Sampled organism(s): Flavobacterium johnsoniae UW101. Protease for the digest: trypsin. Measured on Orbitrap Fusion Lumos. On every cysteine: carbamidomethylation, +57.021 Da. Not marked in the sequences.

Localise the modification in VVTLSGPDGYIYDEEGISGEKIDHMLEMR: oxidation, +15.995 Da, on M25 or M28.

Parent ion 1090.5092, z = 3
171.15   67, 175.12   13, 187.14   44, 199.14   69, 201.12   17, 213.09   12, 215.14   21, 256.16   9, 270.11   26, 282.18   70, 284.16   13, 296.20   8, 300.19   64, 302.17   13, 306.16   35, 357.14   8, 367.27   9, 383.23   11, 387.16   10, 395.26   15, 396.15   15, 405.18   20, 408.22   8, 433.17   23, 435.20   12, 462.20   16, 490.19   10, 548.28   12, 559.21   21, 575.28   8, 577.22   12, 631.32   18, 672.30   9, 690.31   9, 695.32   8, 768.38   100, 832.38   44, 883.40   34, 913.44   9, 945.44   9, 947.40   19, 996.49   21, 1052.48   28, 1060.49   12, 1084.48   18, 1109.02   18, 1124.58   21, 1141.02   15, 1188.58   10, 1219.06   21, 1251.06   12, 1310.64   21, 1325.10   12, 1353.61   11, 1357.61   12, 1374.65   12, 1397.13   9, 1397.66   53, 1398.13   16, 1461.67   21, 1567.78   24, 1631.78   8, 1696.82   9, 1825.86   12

It sits on M25: VVTLSGPDGYIYDEEGISGEKIDHM(ox)LEMR. Agreement with y(2) at 306.16, y(3) at 435.20 and y(4) at 548.28 is found for M25 but not for M28.

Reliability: firm
Assigned peaks: 171.15 a(2); 175.12 y(1); 187.14 int. TL-28; 199.14 b(2); 201.12 int. VT; 213.09 int. PD; 215.14 int. TL; 270.11 int. GPD; 282.18 b(3)-18; 284.16 int. TLS-18; 300.19 b(3); 302.17 int. TLS; 306.16 y(2); 357.14 int. SGPD; 395.26 b(4)-18; 433.17 int. PDGY; 435.20 y(3); 548.28 y(4); 631.32 y(5)-64; 695.32 y(5); 768.38 y(6)-64; 832.38 y(6); 883.40 y(7)-64; 913.44 y(16)-64^2; 945.44 y(16)^2; 947.40 y(7); 996.49 y(8)-64; 1052.48 y(18)-64^2; 1060.49 y(8); 1084.48 y(18)^2; 1109.02 y(19)-64^2; 1124.58 y(9)-64; 1141.02 y(19)^2; 1188.58 y(9); 1219.06 y(21)-64^2; 1251.06 y(21)^2; 1310.64 y(11)-64; 1357.61 y(11)-17; 1374.65 y(11); 1461.67 y(12); 1567.78 y(14)-64; 1631.78 y(14); 1696.82 y(15)-64; 1825.86 y(16)-64